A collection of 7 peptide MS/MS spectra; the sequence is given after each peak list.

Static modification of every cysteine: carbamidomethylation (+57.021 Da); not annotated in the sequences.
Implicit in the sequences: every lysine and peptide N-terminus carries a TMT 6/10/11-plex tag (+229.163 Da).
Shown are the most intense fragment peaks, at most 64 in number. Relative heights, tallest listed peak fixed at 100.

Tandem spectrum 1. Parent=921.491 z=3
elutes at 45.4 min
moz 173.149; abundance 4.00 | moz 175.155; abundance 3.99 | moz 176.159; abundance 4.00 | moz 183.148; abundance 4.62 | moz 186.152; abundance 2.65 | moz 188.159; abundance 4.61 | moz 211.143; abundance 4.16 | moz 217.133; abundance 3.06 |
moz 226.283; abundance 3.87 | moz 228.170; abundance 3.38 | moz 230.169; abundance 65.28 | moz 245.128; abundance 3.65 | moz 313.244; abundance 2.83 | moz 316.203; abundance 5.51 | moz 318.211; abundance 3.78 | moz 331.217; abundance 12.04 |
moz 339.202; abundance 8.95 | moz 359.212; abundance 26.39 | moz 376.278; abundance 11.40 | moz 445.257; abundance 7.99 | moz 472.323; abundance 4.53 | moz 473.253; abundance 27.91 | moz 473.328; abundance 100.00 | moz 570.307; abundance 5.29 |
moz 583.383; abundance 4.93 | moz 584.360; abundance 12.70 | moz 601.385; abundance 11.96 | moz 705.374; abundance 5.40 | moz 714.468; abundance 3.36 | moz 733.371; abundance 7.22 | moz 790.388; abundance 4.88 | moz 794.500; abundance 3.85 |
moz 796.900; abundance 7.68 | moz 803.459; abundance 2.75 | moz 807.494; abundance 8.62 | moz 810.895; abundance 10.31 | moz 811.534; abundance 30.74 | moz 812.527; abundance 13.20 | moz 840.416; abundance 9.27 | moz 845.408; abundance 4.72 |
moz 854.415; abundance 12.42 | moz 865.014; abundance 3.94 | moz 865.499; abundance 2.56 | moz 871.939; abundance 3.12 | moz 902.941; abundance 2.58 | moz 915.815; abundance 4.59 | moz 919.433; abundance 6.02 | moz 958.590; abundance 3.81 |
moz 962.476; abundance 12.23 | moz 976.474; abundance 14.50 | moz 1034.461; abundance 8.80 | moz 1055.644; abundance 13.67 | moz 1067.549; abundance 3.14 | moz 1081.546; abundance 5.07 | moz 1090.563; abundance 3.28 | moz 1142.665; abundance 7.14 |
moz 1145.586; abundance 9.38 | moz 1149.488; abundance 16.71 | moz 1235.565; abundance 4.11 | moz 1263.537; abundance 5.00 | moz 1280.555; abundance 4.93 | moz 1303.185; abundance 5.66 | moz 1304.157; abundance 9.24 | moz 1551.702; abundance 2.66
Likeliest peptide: ENPYGEDDNKSPFPLQPK
How sure: confident
Backbone bonds with an ion: 17 of 17 | Observed mass: 2761.451 Da
Peak annotations: 183.148 -> internal PL-CO; 211.143 -> internal PL; 217.133 -> internal PF-CO; 230.169 -> cleaved tag; 245.128 -> internal PF; 331.217 -> a1; 339.202 -> internal PLQ; 359.212 -> b1; 376.278 -> y1; 445.257 -> a2; 473.253 -> b2; 473.328 -> y2; 570.307 -> b3; 584.360 -> y3-NH3; 601.385 -> y3; 705.374 -> a4; 714.468 -> y4; 733.371 -> b4; 790.388 -> b5; 794.500 -> y5-NH3; 807.494 -> y10(2+); 810.895 -> b10(2+); 811.534 -> y5; 845.408 -> b11-H2O(2+); 854.415 -> b11(2+); 865.014 -> y11(2+); 902.941 -> b12(2+); 915.815 -> prec-NH3(3+); 919.433 -> b6; 958.590 -> y6; 976.474 -> b13(2+); 1034.461 -> b7; 1055.644 -> y7; 1081.546 -> b15(2+); 1142.665 -> y8; 1145.586 -> b16(2+); 1149.488 -> b8; 1263.537 -> b9

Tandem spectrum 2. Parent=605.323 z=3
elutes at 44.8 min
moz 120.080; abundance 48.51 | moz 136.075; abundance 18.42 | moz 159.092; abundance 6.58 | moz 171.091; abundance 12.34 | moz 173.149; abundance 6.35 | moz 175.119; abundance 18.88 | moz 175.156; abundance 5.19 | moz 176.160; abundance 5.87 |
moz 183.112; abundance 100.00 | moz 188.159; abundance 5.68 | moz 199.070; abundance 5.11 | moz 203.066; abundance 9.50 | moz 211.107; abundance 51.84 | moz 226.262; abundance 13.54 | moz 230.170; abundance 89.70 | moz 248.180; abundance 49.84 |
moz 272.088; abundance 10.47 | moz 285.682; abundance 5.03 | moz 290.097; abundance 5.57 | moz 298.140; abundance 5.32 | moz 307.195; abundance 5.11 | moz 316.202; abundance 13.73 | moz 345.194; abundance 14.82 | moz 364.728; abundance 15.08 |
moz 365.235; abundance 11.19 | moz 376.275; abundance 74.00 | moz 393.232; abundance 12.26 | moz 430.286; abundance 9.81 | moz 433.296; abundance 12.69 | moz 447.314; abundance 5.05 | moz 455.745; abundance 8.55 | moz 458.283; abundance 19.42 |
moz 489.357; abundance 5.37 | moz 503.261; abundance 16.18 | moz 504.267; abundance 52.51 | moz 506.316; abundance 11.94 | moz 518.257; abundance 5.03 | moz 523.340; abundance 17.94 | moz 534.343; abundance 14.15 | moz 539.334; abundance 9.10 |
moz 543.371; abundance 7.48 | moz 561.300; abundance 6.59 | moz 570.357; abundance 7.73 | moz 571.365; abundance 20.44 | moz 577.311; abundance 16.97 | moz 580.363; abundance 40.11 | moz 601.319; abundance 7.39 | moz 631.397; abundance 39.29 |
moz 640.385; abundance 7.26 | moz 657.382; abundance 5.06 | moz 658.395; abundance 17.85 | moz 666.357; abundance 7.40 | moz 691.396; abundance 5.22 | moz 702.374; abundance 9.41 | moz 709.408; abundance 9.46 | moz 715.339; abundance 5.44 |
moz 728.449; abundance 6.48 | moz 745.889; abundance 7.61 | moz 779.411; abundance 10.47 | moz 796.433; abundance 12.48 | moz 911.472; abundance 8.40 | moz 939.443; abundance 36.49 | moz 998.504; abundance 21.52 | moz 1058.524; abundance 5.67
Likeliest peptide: YICTGDFPPGTK
How sure: confident
Backbone bonds with an ion: 7 of 11 | Observed mass: 1812.947 Da
Peak annotations: 120.080 -> imm F; 136.075 -> imm Y; 230.170 -> cleaved tag; 307.195 -> y4-H2O(2+); 316.202 -> y4(2+); 364.728 -> y5(2+); 365.235 -> a1; 376.275 -> y1; 393.232 -> b1; 506.316 -> b2; 534.343 -> y3; 631.397 -> y4; 728.449 -> y5; 939.443 -> b6

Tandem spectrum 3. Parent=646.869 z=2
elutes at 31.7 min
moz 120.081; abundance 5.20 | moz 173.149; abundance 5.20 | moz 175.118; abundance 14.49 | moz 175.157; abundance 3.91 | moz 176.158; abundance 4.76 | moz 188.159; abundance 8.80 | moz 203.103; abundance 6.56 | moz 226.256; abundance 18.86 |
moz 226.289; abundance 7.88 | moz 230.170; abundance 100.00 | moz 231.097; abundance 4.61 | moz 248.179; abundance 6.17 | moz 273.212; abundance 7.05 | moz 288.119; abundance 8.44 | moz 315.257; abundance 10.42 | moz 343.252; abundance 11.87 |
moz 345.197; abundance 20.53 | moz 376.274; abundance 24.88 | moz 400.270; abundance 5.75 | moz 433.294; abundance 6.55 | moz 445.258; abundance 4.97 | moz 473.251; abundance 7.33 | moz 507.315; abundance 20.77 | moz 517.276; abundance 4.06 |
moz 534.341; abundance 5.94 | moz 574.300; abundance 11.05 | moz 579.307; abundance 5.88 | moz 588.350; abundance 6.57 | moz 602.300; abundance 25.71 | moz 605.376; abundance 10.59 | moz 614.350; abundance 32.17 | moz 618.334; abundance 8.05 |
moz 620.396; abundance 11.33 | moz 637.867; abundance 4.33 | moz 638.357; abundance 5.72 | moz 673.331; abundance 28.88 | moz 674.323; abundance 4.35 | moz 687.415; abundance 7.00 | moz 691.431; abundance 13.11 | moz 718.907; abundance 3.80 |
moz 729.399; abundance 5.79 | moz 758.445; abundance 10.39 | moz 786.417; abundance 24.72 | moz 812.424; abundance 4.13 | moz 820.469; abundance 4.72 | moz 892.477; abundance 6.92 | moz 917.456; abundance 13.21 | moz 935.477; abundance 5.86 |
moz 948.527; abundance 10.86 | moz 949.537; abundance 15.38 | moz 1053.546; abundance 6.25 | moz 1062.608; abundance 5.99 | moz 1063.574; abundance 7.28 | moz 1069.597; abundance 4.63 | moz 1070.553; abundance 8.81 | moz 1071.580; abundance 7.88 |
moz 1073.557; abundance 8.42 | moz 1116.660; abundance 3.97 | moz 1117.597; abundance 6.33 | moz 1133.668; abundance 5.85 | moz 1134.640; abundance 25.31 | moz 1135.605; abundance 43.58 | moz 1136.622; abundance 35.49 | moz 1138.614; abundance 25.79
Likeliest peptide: DQEALMK
How sure: confident
Backbone bonds with an ion: 6 of 6 | Observed mass: 1291.723 Da
Peak annotations: 230.170 -> cleaved tag; 345.197 -> b1; 376.274 -> y1; 445.258 -> a2; 473.251 -> b2; 507.315 -> y2; 574.300 -> a3; 602.300 -> b3; 620.396 -> y3; 637.867 -> prec-H2O(2+); 638.357 -> prec-NH3(2+); 673.331 -> b4; 691.431 -> y4; 786.417 -> b5; 820.469 -> y5; 917.456 -> b6; 948.527 -> y6

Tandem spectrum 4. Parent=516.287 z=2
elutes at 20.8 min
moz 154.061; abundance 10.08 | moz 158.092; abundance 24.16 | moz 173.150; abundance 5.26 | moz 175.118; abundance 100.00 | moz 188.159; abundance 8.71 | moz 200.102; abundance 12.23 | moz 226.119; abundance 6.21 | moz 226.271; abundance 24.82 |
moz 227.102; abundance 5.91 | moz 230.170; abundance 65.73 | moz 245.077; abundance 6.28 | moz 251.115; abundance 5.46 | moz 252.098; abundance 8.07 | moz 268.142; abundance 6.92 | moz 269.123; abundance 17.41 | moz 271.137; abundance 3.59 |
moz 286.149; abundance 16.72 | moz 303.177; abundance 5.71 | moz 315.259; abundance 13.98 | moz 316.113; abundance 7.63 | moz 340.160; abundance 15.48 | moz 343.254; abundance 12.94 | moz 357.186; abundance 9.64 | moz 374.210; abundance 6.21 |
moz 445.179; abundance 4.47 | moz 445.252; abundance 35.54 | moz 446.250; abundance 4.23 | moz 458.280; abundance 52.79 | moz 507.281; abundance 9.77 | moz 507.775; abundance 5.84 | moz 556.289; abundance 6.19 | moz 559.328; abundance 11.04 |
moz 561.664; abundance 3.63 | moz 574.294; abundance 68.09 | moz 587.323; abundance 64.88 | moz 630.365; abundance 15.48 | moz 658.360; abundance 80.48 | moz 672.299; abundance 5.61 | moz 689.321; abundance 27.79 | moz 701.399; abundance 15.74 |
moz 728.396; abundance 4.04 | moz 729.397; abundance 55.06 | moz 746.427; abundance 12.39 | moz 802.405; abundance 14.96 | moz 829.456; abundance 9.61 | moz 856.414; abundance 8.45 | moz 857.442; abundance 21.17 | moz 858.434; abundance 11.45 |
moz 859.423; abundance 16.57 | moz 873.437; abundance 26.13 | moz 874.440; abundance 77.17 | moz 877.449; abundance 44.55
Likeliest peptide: LDEAAQR
How sure: confident
Backbone bonds with an ion: 6 of 6 | Observed mass: 1030.559 Da
Peak annotations: 158.092 -> y1-NH3; 175.118 -> y1; 200.102 -> internal AQ; 230.170 -> cleaved tag; 245.077 -> internal DE; 286.149 -> y2-NH3; 303.177 -> y2; 315.259 -> a1; 316.113 -> internal DEA; 343.254 -> b1; 357.186 -> y3-NH3; 374.210 -> y3; 445.252 -> y4; 458.280 -> b2; 507.281 -> prec-H2O(2+); 507.775 -> prec-NH3(2+); 556.289 -> y5-H2O; 559.328 -> a3; 574.294 -> y5; 587.323 -> b3; 630.365 -> a4; 658.360 -> b4; 672.299 -> y6-NH3; 689.321 -> y6; 701.399 -> a5; 729.397 -> b5

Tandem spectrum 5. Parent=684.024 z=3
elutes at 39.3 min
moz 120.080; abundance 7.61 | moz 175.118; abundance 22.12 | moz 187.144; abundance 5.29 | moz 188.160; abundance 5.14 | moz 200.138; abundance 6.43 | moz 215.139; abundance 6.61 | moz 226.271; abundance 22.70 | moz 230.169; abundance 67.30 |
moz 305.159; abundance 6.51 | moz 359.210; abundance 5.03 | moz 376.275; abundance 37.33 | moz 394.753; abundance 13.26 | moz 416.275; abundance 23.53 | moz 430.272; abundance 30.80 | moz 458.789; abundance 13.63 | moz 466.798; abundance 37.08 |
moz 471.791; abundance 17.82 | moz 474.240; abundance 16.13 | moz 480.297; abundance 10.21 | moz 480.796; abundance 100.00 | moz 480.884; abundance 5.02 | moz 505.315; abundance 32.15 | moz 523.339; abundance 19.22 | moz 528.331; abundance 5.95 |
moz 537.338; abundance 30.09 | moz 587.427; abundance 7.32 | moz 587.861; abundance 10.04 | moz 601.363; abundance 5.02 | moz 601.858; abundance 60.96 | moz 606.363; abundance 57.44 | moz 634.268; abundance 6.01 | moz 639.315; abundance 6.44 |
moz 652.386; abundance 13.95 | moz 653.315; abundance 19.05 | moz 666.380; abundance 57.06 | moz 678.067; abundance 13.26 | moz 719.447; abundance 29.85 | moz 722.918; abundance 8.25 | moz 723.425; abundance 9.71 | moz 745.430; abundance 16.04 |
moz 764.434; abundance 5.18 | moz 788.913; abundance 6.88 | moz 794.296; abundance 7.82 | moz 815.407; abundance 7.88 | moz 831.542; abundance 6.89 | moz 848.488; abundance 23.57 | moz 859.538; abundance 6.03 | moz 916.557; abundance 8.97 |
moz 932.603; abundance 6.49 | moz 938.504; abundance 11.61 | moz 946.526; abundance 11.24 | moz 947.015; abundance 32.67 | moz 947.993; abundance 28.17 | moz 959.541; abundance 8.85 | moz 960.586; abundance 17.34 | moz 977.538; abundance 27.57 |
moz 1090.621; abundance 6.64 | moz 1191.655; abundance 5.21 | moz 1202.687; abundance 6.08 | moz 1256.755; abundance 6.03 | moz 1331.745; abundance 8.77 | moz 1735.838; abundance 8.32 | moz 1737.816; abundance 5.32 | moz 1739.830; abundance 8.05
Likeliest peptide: EDCCPGKPLNVFR
How sure: fairly confident
Backbone bonds with an ion: 7 of 12 | Observed mass: 2049.050 Da
Peak annotations: 120.080 -> imm F; 175.118 -> y1; 230.169 -> cleaved tag; 305.159 -> y2-NH3; 359.210 -> b1; 474.240 -> b2; 634.268 -> b3; 653.315 -> b7(2+); 745.430 -> y6; 788.913 -> y11(2+); 794.296 -> b4; 815.407 -> b10(2+); 1256.755 -> y9

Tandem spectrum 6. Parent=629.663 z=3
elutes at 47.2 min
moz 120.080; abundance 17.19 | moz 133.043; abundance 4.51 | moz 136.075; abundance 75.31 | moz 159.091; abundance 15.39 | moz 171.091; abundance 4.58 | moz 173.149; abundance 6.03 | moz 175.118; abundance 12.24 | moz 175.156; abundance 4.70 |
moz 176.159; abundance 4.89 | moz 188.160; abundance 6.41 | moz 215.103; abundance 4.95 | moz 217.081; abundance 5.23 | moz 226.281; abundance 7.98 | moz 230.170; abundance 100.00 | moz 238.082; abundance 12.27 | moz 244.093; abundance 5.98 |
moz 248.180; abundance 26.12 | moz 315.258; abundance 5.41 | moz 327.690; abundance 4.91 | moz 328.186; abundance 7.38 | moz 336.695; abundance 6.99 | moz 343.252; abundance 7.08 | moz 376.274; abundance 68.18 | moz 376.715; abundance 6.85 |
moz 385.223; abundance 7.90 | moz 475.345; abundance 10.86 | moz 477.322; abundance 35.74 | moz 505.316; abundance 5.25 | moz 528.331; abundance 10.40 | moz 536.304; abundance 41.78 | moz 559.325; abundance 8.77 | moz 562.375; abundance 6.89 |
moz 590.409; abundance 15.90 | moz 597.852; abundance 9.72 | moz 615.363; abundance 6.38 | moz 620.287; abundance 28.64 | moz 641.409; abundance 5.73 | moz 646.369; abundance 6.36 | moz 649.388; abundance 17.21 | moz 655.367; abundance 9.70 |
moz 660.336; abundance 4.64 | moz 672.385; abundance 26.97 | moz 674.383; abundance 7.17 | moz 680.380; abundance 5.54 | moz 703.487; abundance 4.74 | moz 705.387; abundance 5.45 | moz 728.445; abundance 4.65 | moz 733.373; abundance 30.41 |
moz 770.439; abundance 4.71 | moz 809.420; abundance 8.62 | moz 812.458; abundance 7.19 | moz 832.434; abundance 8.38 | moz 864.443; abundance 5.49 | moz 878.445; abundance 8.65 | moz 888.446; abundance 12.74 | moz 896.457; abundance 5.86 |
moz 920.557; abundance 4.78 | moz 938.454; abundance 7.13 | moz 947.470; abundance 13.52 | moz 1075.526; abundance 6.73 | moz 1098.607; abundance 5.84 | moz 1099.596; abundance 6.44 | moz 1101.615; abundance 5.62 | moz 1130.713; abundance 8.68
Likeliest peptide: CTEIVDQYICK
How sure: confident
Backbone bonds with an ion: 8 of 10 | Observed mass: 1885.967 Da
Peak annotations: 133.043 -> imm C(cam); 136.075 -> imm Y; 230.170 -> cleaved tag; 328.186 -> internal IVD; 376.274 -> y1; 536.304 -> y2; 620.287 -> b3; 649.388 -> y3; 733.373 -> b4; 812.458 -> y4; 832.434 -> b5; 947.470 -> b6; 1075.526 -> b7

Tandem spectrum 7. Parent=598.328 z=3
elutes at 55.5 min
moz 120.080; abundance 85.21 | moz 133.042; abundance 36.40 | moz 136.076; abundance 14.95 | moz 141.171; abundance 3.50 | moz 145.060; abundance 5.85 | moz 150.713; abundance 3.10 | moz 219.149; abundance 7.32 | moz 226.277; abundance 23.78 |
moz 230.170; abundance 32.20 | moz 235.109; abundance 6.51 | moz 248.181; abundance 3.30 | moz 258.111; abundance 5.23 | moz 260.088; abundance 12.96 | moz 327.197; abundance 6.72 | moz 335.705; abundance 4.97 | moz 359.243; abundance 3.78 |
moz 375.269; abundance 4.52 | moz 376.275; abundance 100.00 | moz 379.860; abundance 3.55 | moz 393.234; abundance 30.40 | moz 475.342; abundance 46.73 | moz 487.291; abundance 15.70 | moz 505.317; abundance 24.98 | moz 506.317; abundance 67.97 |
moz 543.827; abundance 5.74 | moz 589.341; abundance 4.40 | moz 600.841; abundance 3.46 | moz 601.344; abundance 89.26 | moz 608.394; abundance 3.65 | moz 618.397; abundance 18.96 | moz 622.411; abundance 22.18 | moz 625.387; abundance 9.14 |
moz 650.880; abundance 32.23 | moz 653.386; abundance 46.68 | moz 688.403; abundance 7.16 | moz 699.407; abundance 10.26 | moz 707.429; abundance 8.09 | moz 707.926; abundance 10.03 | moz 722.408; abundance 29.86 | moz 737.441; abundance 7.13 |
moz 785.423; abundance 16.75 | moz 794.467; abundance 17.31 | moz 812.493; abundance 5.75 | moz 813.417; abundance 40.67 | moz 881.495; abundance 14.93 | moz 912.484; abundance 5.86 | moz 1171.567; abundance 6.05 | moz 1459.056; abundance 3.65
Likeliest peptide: YIFCVSGDFVK
How sure: confident
Backbone bonds with an ion: 10 of 10 | Observed mass: 1791.962 Da
Peak annotations: 120.080 -> imm F; 133.042 -> imm C(cam); 136.076 -> imm Y; 145.060 -> internal SG; 230.170 -> cleaved tag; 260.088 -> internal SGD; 376.275 -> y1; 393.234 -> b1; 475.342 -> y2; 506.317 -> b2; 622.411 -> y3; 625.387 -> a3; 653.386 -> b3; 737.441 -> y4; 785.423 -> a4; 794.467 -> y5; 813.417 -> b4; 881.495 -> y6; 912.484 -> b5; 1171.567 -> b8

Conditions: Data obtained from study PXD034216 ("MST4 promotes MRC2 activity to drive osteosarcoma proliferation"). Sample source (organism): Homo sapiens. Recorded for this sample: strain: SaOS-2; material: osteosarcoma cells; tmt mix: MST4 overexpression and empty vector control, three replicates each. Enzyme: trypsin. Which instrument and fragmentation? Orbitrap Fusion and HCD.